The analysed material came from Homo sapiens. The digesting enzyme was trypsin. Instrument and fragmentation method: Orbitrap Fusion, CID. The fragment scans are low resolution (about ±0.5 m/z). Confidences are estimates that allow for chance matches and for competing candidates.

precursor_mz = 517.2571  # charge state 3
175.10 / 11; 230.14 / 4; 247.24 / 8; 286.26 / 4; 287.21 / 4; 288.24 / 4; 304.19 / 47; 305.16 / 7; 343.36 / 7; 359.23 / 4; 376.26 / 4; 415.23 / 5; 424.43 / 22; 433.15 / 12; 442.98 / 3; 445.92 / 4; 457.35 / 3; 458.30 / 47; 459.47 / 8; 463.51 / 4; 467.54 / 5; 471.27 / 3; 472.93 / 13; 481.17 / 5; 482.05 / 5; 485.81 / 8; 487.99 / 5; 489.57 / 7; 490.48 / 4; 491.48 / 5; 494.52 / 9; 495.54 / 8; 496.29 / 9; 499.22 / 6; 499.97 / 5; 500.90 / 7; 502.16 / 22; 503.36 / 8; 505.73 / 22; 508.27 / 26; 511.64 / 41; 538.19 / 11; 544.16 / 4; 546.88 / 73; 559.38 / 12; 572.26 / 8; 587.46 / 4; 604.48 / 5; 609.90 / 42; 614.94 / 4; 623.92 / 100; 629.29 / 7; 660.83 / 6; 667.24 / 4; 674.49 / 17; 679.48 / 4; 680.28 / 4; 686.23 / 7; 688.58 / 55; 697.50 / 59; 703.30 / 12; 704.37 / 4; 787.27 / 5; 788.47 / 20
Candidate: [TMT6plex]-LDNNW[Dioxidation]GREER (probable)
Calculated monoisotopic mass: 1548.7484 Da; Precursor error: +0.7 ppm; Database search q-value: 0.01; Stretches of unproven order: N3-R7
Assigned peaks:
175.10: y1
304.19: y2
433.15: y3
546.88: y8^2+
343.36: b1
458.30: b2
559.38: b7^2+
623.92: b8^2+
688.58: b9^2+
538.19: y8-17^2+ or y8-18^2+
572.26: b3 or y4-17
459.47: b2 M+1